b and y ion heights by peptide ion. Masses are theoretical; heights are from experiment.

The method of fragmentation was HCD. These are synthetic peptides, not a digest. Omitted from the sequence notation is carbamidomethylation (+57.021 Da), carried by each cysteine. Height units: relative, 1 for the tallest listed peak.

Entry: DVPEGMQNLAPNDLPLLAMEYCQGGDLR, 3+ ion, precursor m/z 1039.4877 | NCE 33
<pre>
175.119 | 0.33 <y(1)>
215.103 | 0.04 <b(2)>
288.203 | 1.00 <y(2)>
312.155 | 0.06 <b(3)>
403.230 | 0.07 <y(3)>
460.251 | 0.09 <y(4)>
517.273 | 0.64 <y(5)>
629.260 | 0.06 <b(6)>
645.331 | 0.44 <y(6)>
757.319 | 0.04 <b(7)>
805.362 | 0.48 <y(7)>
871.361 | 0.05 <b(8)>
968.425 | 0.85 <y(8)>
984.445 | 0.20 <b(9)>
1055.483 | 0.43 <b(10)>
1097.468 | 0.65 <y(9)>
1228.509 | 0.73 <y(10)>
1299.546 | 0.84 <y(11)>
1381.605 | 0.08 <b(13)>
1412.630 | 0.31 <y(12)>
1494.689 | 0.12 <b(14)>
1525.714 | 0.07 <y(13)>
1622.766 | 0.41 <y(14)>
</pre>

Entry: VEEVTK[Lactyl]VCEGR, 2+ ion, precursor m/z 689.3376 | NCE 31
<pre>
175.119 | 0.59 <y(1)>
229.118 | 1.00 <b(2)>
232.140 | 0.32 <y(2)>
358.161 | 0.94 <b(3)>
361.183 | 0.07 <y(3)>
457.229 | 0.17 <b(4)>
510.761 | 0.03 <y(8)++>
573.771 | 0.08 <b(9)++>
758.393 | 0.10 <b(6)>
820.398 | 0.01 <y(6)>
</pre>

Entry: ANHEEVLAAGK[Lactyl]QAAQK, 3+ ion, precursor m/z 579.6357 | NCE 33
<pre>
138.089 | 0.01 <y(2)++>
147.113 | 0.24 <y(1)>
186.087 | 0.01 <b(2)>
275.171 | 0.15 <y(2)>
291.119 | 0.01 <b(5)++>
323.146 | 0.10 <b(3)>
340.654 | 0.03 <b(6)++>
346.208 | 0.28 <y(3)>
373.214 | 0.08 <y(6)++>
397.196 | 0.08 <b(7)++>
401.725 | 0.09 <y(7)++>
417.246 | 0.38 <y(4)>
432.714 | 0.04 <b(8)++>
437.243 | 0.09 <y(8)++>
452.189 | 0.14 <b(4)>
468.233 | 0.01 <b(9)++>
472.762 | 0.02 <y(9)++>
545.304 | 0.43 <y(5)>
581.231 | 0.51 <b(5)>
596.801 | 0.01 <b(11)++>
660.831 | 0.01 <b(12)++>
680.300 | 1.00 <b(6)>
696.349 | 0.03 <b(13)++>
745.420 | 0.23 <y(6)>
793.384 | 0.58 <b(7)>
802.442 | 0.95 <y(7)>
864.421 | 0.45 <b(8)>
873.479 | 0.64 <y(8)>
935.458 | 0.16 <b(9)>
944.516 | 0.38 <y(9)>
992.480 | 0.09 <b(10)>
1057.600 | 0.02 <y(10)>
1192.596 | 0.03 <b(11)>
</pre>

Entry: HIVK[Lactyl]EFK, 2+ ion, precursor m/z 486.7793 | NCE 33
<pre>
147.113 | 0.42 <y(1)>
251.150 | 0.73 <b(2)>
275.671 | 0.06 <b(4)++>
294.181 | 0.52 <y(2)>
312.174 | 0.05 <y(4)++>
340.192 | 0.03 <b(5)++>
350.219 | 0.21 <b(3)>
423.224 | 0.20 <y(3)>
550.335 | 0.26 <b(4)>
623.340 | 0.33 <y(4)>
679.377 | 0.47 <b(5)>
722.408 | 1.00 <y(5)>
826.446 | 0.08 <b(6)>
835.492 | 0.56 <y(6)>
</pre>

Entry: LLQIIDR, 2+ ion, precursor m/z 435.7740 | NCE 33
<pre>
175.119 | 0.82 <y(1)>
227.175 | 0.17 <b(2)>
290.146 | 0.17 <y(2)>
355.234 | 0.11 <b(3)>
403.230 | 0.47 <y(3)>
516.314 | 0.62 <y(4)>
644.373 | 1.00 <y(5)>
757.457 | 0.26 <y(6)>
</pre>

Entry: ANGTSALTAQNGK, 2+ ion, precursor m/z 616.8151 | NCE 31
<pre>
147.113 | 0.43 <y(1)>
186.087 | 0.63 <b(2)>
204.134 | 0.30 <y(2)>
243.109 | 0.38 <b(3)>
309.664 | 0.01 <y(6)++>
318.177 | 0.46 <y(3)>
344.156 | 0.09 <b(4)>
366.206 | 0.05 <y(7)++>
401.725 | 0.01 <y(8)++>
431.188 | 0.04 <b(5)>
446.236 | 0.24 <y(4)>
495.764 | 0.01 <y(10)++>
502.226 | 0.04 <b(6)>
517.273 | 0.58 <y(5)>
615.310 | 0.02 <b(7)>
618.321 | 1.00 <y(6)>
716.357 | 0.02 <b(8)>
731.405 | 0.68 <y(7)>
802.442 | 0.46 <y(8)>
889.474 | 0.66 <y(9)>
915.453 | 0.01 <b(10)>
990.521 | 0.16 <y(10)>
1047.543 | 0.27 <y(11)>
1161.586 | 0.01 <y(12)>
</pre>

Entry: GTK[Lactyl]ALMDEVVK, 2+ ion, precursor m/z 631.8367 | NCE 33
<pre>
147.113 | 0.21 <y(1)>
159.076 | 0.10 <b(2)>
246.181 | 0.21 <y(2)>
272.160 | 0.13 <b(5)++>
345.250 | 0.12 <y(3)>
359.193 | 0.25 <b(3)>
430.230 | 0.15 <b(4)>
474.292 | 0.16 <y(4)>
543.314 | 0.04 <b(5)>
552.802 | 0.10 <y(9)++>
589.319 | 0.21 <y(5)>
603.326 | 0.01 <y(10)++>
720.360 | 0.58 <y(6)>
833.444 | 0.80 <y(7)>
904.481 | 1.00 <y(8)>
918.424 | 0.01 <b(8)>
1104.597 | 0.18 <y(9)>
</pre>

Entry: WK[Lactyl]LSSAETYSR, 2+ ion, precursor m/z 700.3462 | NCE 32
<pre>
175.119 | 0.37 <y(1)>
373.198 | 0.06 <b(6)++>
387.203 | 0.56 <b(2)>
407.190 | 0.05 <y(7)++>
450.707 | 0.01 <y(8)++>
500.287 | 0.12 <b(3)>
507.249 | 0.05 <y(9)++>
526.262 | 0.10 <y(4)>
587.319 | 0.01 <b(4)>
655.305 | 0.19 <y(5)>
726.342 | 0.11 <y(6)>
813.374 | 0.23 <y(7)>
900.406 | 0.79 <y(8)>
975.478 | 0.01 <b(8)>
1013.490 | 1.00 <y(9)>
1213.606 | 0.16 <y(10)>
</pre>

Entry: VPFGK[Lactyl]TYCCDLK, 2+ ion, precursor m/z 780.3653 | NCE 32
<pre>
147.113 | 1.00 <y(1)>
197.128 | 0.82 <b(2)>
260.197 | 0.90 <y(2)>
344.197 | 0.25 <b(3)>
375.224 | 0.07 <y(3)>
401.218 | 0.11 <b(4)>
593.257 | 0.11 <b(9)++>
601.334 | 0.10 <b(5)>
702.382 | 0.09 <b(6)>
730.831 | 0.02 <y(11)++>
865.445 | 0.03 <b(7)>
</pre>

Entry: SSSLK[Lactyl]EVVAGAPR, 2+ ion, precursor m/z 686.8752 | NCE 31
<pre>
175.071 | 0.16 <b(2)>
175.119 | 0.82 <y(1)>
272.172 | 0.48 <y(2)>
343.209 | 0.02 <y(3)>
375.187 | 0.13 <b(4)>
400.230 | 0.57 <y(4)>
402.211 | 0.03 <b(7)++>
471.267 | 0.37 <y(5)>
499.785 | 0.13 <y(9)++>
570.336 | 0.48 <y(6)>
575.304 | 0.16 <b(5)>
704.346 | 0.10 <b(6)>
798.447 | 1.00 <y(8)>
803.415 | 0.12 <b(7)>
973.520 | 0.08 <b(9)>
998.563 | 0.48 <y(9)>
1111.647 | 0.09 <y(10)>
1198.679 | 0.06 <y(11)>
</pre>

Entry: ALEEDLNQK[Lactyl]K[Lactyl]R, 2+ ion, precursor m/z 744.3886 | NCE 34
<pre>
175.119 | 0.60 <y(1)>
185.128 | 0.75 <b(2)>
314.171 | 0.19 <b(3)>
375.235 | 0.40 <y(2)>
558.241 | 0.12 <b(5)>
575.351 | 0.47 <y(3)>
671.325 | 0.06 <b(6)>
703.410 | 0.42 <y(4)>
817.453 | 1.00 <y(5)>
930.537 | 0.58 <y(6)>
1045.564 | 0.76 <y(7)>
1174.606 | 0.75 <y(8)>
1303.649 | 0.52 <y(9)>
</pre>

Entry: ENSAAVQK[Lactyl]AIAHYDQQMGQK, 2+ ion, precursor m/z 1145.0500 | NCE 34
<pre>
244.093 | 0.56 <b(2)>
332.193 | 0.90 <y(3)>
463.233 | 0.60 <y(4)>
473.199 | 0.71 <b(5)>
1134.500 | 0.98 <y(9)>
1205.537 | 1.00 <y(10)>
1318.621 | 0.53 <y(11)>
1389.658 | 0.63 <y(12)>
</pre>

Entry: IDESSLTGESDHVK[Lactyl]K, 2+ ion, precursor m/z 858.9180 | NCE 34
<pre>
147.113 | 0.16 <y(1)>
229.118 | 0.51 <b(2)>
347.229 | 0.42 <y(2)>
358.161 | 0.26 <b(3)>
445.193 | 0.06 <b(4)>
446.297 | 0.16 <y(3)>
532.225 | 0.12 <b(5)>
536.767 | 0.04 <y(9)++>
583.356 | 0.30 <y(4)>
680.341 | 0.06 <y(12)++>
698.383 | 0.11 <y(5)>
785.415 | 0.26 <y(6)>
914.458 | 0.10 <y(7)>
971.479 | 0.74 <y(8)>
1072.527 | 1.00 <y(9)>
1185.611 | 0.33 <y(10)>
1271.539 | 0.09 <b(12)>
1272.643 | 0.28 <y(11)>
1359.675 | 0.27 <y(12)>
1488.718 | 0.06 <y(13)>
1570.723 | 0.06 <b(14)>
1603.745 | 0.06 <y(14)>
</pre>

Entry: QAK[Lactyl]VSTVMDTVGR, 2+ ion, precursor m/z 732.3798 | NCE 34
<pre>
175.119 | 0.15 <y(1)>
200.103 | 0.08 <b(2)>
232.140 | 0.05 <y(2)>
331.209 | 0.02 <y(3)>
400.219 | 0.26 <b(3)>
432.257 | 0.27 <y(4)>
499.287 | 0.02 <b(4)>
547.283 | 0.07 <y(5)>
668.350 | 0.01 <y(12)++>
678.324 | 0.19 <y(6)>
777.392 | 0.13 <y(7)>
878.440 | 0.23 <y(8)>
965.472 | 1.00 <y(9)>
1064.541 | 0.53 <y(10)>
1264.657 | 0.25 <y(11)>
1335.694 | 0.03 <y(12)>
</pre>